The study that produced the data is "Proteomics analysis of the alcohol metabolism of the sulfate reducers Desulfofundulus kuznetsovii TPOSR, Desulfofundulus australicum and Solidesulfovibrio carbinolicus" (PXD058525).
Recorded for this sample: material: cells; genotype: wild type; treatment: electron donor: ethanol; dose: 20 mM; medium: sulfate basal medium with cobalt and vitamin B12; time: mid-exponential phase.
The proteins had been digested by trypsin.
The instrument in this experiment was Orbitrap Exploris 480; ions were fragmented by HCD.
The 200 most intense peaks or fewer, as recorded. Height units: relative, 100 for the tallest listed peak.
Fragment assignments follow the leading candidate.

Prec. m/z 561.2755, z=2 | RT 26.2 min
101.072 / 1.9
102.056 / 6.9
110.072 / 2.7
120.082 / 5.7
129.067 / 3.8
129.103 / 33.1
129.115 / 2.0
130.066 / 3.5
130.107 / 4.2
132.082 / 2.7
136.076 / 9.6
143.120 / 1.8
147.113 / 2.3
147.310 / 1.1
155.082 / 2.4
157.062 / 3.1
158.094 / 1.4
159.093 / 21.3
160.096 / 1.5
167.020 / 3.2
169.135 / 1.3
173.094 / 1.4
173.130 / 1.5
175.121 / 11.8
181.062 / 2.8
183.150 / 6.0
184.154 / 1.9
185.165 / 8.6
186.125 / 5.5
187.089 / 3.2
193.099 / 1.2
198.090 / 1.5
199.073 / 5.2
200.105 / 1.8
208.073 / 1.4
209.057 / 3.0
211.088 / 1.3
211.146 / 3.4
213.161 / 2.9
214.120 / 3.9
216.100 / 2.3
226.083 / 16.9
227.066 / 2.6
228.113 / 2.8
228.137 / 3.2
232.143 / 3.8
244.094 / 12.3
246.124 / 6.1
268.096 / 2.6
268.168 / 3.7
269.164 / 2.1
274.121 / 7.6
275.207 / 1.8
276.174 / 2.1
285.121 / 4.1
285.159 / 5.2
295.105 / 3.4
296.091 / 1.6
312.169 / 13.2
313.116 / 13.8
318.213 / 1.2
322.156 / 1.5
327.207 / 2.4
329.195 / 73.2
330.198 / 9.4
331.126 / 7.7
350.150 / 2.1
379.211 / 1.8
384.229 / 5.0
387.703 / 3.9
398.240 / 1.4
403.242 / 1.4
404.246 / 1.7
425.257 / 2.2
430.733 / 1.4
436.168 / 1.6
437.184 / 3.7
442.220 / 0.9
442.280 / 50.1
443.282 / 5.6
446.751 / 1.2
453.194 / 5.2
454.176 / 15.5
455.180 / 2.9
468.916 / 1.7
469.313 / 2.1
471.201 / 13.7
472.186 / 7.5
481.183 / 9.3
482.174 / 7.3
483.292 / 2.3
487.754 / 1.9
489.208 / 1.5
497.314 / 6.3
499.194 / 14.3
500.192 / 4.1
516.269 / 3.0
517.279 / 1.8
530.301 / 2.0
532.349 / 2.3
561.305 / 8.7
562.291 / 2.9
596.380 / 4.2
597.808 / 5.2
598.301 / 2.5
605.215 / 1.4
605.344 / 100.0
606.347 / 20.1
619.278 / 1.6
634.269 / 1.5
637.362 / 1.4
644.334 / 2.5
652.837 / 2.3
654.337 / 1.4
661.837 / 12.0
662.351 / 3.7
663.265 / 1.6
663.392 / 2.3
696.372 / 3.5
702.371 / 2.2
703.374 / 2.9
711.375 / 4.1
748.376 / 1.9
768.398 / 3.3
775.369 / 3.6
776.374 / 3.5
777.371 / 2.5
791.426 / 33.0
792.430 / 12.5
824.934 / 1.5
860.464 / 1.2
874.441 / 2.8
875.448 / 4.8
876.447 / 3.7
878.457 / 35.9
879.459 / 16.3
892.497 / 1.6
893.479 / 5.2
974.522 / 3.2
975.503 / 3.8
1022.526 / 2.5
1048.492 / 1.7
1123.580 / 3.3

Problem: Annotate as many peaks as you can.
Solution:
175.121	y1
232.143	y2
329.195	y3
442.280	y4
605.344	y5
791.426	y6
878.457	y7
244.094	b2
331.126	b3
158.094	y1-NH3
312.169	y3-NH3
425.257	y4-NH3
387.703	y6-NH3²⁺
487.754	y8-H2O²⁺
226.083	b2-H2O
227.066	b2-NH3
313.116	b3-H2O
499.194	b4-H2O
102.056	a1
216.100	a2
155.082	int(PG)
183.150	int(LP-CO)
211.146	int(LP)
246.124	int(SW-CO)
268.168	int(LPG)
274.121	int(SW)
322.156	int(WY-CO)
350.150	int(WY)
437.184	int(SWY)
129.115	imm R
136.076	imm Y
159.093	imm W
160.096	imm W+i
184.154	int(LP-CO)+i
330.198	y3+i
443.282	y4+i
606.347	y5+i
879.459	y7+i

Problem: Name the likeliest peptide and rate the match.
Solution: ENSWYLPGR
Match confidence: 99%
Likely also present: IVGGVAVINVGAATETEMKEKK [z=4] - y1 147.113, b2 213.161, y2 275.207, b4 327.207, b6 497.314, y4 532.349, b7 596.380, y5 663.392, y6 792.430, y7 893.479, y8 1022.526, y9 1123.580